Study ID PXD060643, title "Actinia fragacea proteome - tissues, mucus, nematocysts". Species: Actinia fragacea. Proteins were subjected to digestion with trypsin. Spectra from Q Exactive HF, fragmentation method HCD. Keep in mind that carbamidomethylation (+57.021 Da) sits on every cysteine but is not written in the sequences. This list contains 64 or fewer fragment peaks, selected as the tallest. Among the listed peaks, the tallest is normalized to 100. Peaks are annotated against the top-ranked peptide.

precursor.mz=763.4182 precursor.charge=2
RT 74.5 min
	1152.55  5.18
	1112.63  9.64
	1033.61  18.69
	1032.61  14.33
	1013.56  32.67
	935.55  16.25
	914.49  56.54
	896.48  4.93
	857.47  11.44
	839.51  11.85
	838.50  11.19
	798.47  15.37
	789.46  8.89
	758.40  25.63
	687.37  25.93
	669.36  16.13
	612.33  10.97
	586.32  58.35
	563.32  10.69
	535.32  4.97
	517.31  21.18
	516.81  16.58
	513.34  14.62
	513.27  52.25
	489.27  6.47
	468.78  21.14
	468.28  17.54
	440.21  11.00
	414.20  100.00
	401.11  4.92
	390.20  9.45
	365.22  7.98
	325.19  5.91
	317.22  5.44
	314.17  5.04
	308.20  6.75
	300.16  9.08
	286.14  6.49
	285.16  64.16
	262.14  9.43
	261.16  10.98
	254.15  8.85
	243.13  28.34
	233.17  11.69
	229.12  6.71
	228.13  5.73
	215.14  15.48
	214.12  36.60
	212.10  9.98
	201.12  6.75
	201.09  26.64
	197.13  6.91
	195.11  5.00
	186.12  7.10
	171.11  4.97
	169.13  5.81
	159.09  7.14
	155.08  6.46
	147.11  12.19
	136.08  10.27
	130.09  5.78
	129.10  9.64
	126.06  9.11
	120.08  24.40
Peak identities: y1 +K 147.11, y2 +D 262.14, y4 +NI 489.27, y5 +P 586.32, y6 +T 687.37, y7 +A 758.40, y8 +V 857.47, y9 +G 914.49, y10 +V 1013.56, y11 +V 1112.63, b2 +[+43.0058]-GI 214.12, b3 +A 285.16, b4 +E 414.20, b5 +V 513.27, b6 +V 612.33, b7 +G 669.36, y1-18 129.10, y1-17 130.09, y9-18 896.48, a2 186.12, int(VA) 171.11, int(AE) 201.09, int(EV-28) 201.12, int(PN) 212.10, int(NI) 228.13, int(EV) 229.12, int(AEV) 300.16, int(IAE) 314.17, int(PNI) 325.19, int(PNID) 440.21
Rank 1: [+43.0058]-GIAEVVGVATPNIDK (very likely)
PTMs: carbamylation on the N-terminus; Molecular formula: C66H112N18O23; Monoisotopic mass: 1524.8148 Da; Precursor error: +4.6 ppm; Share of listed intensity explained: 62%; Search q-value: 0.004; Precursor neutral mass: 1524.822 Da; Stretches of unproven order: G1-I2, N12-I13